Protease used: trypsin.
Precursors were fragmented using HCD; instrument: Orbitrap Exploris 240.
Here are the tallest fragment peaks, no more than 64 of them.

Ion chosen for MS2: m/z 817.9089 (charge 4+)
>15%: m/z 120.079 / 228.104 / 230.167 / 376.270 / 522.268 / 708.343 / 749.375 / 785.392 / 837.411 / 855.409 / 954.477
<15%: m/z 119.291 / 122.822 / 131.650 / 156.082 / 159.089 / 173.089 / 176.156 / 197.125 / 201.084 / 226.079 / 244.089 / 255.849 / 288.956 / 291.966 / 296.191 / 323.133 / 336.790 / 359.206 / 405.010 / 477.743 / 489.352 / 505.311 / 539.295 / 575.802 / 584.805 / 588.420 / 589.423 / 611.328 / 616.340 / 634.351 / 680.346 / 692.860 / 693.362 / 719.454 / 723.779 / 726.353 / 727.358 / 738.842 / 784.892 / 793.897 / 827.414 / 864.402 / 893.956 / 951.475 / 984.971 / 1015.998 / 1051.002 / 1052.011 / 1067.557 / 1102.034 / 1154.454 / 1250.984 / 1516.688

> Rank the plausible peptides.
1. (+229.16)-EYWFVLTAENLSW(+15.99)YK(+229.16)DDEEK(+229.16) (prob. 90%)

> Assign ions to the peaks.
376.270 = y1 | 505.311 = y2 | 634.351 = y3 | 749.375 = y4 | 864.402 = y5 | 611.328 = y6++ | 692.860 = y7++ | 793.897 = y8++ | 837.411 = y9++ | 893.956 = y10++ | 1051.002 = y13++ | 359.206 = b1 | 522.268 = b2 | 708.343 = b3 | 855.409 = b4 | 954.477 = b5 | 1067.557 = b6 | 616.340 = y3-H2O | 784.892 = y8-H2O++ | 680.346 = a3 | 827.414 = a4 | 173.089 = internal TA | 201.084 = internal AE | 226.079 = internal EN-H2O | 244.089 = internal EN | 120.079 = imm(F) | 159.089 = imm(W) | 230.167 = whole tag | 693.362 = y7++ iso1 | 785.392 = y8-H2O++ iso1

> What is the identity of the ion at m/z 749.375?
The peak at m/z 749.375 belongs to y4, i.e. the last 4 residues (DEEK), charge 1+.

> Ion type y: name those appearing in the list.
y1, y2, y3, y4, y5, y6, y7, y8, y9, y10 and y13.

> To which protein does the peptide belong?
Dynamin-1 (Dnm1, P39053), residues 540 to 559.

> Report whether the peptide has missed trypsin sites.
1; cleavage was missed after K15.